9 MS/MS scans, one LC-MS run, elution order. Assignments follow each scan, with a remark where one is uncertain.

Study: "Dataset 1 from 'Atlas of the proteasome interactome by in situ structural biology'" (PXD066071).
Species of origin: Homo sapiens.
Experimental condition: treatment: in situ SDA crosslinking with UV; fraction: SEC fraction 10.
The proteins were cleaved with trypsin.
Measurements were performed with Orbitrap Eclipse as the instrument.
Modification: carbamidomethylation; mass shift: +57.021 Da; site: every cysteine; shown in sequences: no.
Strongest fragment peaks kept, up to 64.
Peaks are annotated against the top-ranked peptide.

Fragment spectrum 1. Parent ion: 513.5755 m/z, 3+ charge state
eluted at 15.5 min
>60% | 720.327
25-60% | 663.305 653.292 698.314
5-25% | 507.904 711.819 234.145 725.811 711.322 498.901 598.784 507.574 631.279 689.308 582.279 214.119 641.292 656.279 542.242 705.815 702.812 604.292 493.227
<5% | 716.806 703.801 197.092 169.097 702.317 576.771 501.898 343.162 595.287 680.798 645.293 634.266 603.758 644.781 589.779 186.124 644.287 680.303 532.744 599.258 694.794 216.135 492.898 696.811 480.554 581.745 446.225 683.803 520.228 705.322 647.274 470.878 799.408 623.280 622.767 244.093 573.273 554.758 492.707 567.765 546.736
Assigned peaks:
y2+ +SK	234.145
y4+ +PD	446.225
y8++	492.707
y9++ +V	542.242
y10++ +I	598.784
y11++ +E	663.305
y12++ +N	720.327
y12+++	480.554
b2+ +VN	214.119
b3+ +E	343.162
b11++	653.292
b12++ +S	696.811
y2-H2O+	216.135
y7-H2O+	799.408
y10-H2O++	589.779
y12-H2O++	711.322
y12-NH3++	711.819
b2-NH3+	197.092
b11-H2O++	644.287
b11-NH3++	644.781
a2+	186.124
p-H2O+++	507.574
p-NH3+++	507.904
NE internal	244.093
Potential peptides:
1) VNEIVETNRPDSK plus a calcium ion in place of two protons (+37.947 Da), site not determined | 0.90
Organism: Homo sapiens
Observed mass: 1537.705 Da

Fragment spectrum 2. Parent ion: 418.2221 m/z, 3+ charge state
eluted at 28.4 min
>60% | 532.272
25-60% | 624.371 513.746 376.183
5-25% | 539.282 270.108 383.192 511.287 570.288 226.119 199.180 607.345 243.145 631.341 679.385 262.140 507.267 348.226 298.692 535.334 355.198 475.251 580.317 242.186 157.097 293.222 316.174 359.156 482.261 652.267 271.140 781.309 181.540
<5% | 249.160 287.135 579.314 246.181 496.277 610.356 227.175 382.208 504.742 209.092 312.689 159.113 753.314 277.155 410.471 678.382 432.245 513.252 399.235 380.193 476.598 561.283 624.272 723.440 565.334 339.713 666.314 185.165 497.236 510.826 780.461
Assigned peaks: none made
Potential peptides: none found
Observed mass: 1251.644 Da

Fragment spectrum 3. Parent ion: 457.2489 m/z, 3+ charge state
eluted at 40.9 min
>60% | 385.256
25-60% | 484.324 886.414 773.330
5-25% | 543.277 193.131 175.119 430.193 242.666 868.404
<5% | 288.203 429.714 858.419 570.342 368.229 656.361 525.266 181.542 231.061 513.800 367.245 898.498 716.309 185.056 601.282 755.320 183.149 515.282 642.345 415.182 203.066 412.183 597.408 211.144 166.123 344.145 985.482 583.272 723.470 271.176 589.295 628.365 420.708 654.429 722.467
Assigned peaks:
y1+ +R	175.119
y2+ +L	288.203
y3+ +P	385.256
y3++	193.131
y4+ +V	484.324
y4++	242.666
y5+ +I	597.408
y6+ +G	654.429
y8+ +ED	898.498
y9++ +K	513.800
y10++ +I	570.342
b2+ +DD	231.061
b3+ +I	344.145
b5+ +KE	601.282
b6+ +D	716.309
b7+ +G	773.330
b8+ +I	886.414
b9+ +V	985.482
y2-NH3+	271.176
y3-H2O+	367.245
y3-NH3+	368.229
b5-H2O+	583.272
b7-H2O+	755.320
b8-H2O+	868.404
a2+	203.066
a8+	858.419
PL-CO internal	183.149
PL internal	211.144
EDGI internal	415.182
KEDG internal	430.193
Potential peptides:
1) DDIKEDGIVPLR | 0.99
Modified residues: none
Monoisotopic mass: 1368.7249 Da
Mass error: -0.0 ppm
Organism: Homo sapiens
Observed mass: 1368.725 Da
Termini: one end was not made by the enzyme

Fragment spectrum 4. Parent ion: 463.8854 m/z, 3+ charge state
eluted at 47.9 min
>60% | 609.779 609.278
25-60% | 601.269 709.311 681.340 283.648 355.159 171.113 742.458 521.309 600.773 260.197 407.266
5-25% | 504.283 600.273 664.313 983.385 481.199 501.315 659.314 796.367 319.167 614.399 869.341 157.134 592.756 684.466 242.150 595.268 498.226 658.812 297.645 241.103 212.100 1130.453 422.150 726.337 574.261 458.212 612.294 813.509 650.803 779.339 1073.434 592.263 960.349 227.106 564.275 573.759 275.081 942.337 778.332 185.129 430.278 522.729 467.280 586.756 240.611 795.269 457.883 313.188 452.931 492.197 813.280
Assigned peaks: none made
Potential peptides: no peptide assigned
Observed mass: 1388.634 Da

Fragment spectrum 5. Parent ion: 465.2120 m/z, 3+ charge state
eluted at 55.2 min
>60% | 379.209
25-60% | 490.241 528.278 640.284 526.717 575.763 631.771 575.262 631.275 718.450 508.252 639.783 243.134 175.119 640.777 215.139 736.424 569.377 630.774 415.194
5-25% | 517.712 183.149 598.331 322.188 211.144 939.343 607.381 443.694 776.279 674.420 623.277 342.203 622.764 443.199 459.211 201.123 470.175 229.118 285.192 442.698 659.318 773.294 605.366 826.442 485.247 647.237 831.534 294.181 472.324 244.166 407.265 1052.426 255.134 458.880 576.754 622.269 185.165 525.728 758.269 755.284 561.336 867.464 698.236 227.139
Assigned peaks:
y1+ +R	175.119
y2+ +F	322.188
y3+ +G	379.209
y4+ +E	508.252
y5+ +D[+23.9581]	647.237
y6+ +E	776.279
y7+ +Y	939.343
y7++	470.175
y8+ +L	1052.426
y8++	526.717
y10++ +EV	640.777
b2+ +IE	243.134
b3+ +V	342.203
y4-H2O+	490.241
y6-H2O+	758.269
y8-H2O++	517.712
y10-H2O++	631.771
a2+	215.139
p-H2O+++	459.211
Potential peptides:
1) IEVLYEDEGFR plus an aluminium ion in place of three protons (+23.958 Da), site not determined | 0.90
Organism: Homo sapiens
Observed mass: 1392.614 Da

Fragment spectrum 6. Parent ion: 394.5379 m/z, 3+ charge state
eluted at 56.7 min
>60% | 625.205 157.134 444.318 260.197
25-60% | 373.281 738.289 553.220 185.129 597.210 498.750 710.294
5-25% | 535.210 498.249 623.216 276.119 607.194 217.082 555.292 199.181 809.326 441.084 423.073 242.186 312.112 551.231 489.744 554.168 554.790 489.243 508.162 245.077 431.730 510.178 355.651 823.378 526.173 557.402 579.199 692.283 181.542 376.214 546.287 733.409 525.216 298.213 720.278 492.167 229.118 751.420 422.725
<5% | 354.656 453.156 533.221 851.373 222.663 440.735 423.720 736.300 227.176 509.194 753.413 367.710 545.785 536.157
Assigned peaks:
y2+ +LK	260.197
y3+ +L	373.281
y4+ +A	444.318
y4++	222.663
y5+ +I	557.402
y7+ +GD[+23.9581]	753.413
b2+ +AL	185.129
b6+	625.205
b7+ +I	738.289
b8+ +A	809.326
y2-H2O+	242.186
b6-H2O+	607.194
b7-H2O+	720.278
a2+	157.134
a6+	597.210
a7+	710.294
LL-CO internal	199.181
DE-CO internal	217.082
LL internal	227.176
LD internal	229.118
DE internal	245.077
IAL internal	298.213
DEGD[+23.9581] internal	441.084
Potential peptides:
1) ALDEGDIALLK with an aluminium ion in place of three protons (+23.958 Da); the site is not settled | 0.90
Organism: Homo sapiens
Observed mass: 1180.592 Da

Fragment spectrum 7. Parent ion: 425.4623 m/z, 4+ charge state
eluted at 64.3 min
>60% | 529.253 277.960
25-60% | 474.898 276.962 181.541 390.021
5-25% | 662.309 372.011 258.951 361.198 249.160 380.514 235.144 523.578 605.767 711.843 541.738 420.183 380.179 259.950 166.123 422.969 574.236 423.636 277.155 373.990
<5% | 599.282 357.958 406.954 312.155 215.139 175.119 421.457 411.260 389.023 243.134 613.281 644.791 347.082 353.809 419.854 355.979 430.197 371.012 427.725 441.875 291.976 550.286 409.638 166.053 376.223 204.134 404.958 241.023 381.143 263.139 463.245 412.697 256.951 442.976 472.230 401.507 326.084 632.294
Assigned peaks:
y1+ +R	175.119
y2+ +W	361.198
y9++	541.738
y10++ +Q	605.767
y11++ +L	662.309
y12++ +V	711.843
b2+ +LY	277.155
b3+ +V	376.223
a2+	249.160
Potential peptides:
1) LYVLQGGLAQQEWR plus a calcium ion in place of two protons (+37.947 Da), site not determined | 0.40
2) another sequence or form | 0.60
Observed mass: 1697.820 Da

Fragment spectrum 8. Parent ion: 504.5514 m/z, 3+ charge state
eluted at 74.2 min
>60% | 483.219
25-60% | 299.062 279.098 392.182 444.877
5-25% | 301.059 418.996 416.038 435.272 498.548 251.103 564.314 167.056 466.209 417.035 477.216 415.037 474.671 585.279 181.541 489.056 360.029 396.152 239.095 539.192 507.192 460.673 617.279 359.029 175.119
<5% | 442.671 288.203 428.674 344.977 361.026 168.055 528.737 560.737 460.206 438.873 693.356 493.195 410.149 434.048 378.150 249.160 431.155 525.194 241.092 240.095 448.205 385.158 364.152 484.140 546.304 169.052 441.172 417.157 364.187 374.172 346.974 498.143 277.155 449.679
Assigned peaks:
y1+ +R	175.119
y2+ +I	288.203
y3+ +F	435.272
y4+ +E	564.314
y5+ +E	693.356
y8++ +LM[+15.9949]E[+37.9469]	560.737
y9++ +L	617.279
y10+++ +Y	466.209
b2+ +DY	279.098
b3+ +L	392.182
y4-H2O+	546.304
y8-CH4SO++	528.737
y9-CH4SO++	585.279
b3-H2O+	374.172
a2+	251.103
a3+	364.187
p-CH4SO+++	483.219
p-H2O+++	498.548
Potential peptides:
1) DYLLM[+15.9949]EEEFIR with a calcium ion in place of two protons (+37.947 Da) (unlocalised) | 0.90
Organism: Homo sapiens
Observed mass: 1510.632 Da

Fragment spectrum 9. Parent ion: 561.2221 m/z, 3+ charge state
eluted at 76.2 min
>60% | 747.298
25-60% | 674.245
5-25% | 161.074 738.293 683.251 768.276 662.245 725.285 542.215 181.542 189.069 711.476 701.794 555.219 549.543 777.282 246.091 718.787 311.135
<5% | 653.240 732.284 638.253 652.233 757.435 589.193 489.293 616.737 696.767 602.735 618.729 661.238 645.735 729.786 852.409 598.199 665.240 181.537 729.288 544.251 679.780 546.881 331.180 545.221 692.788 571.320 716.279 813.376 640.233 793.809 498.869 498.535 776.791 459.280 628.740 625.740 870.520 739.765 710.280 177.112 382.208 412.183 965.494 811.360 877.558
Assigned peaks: none made
Potential peptides: no confident match
Observed mass: 1680.644 Da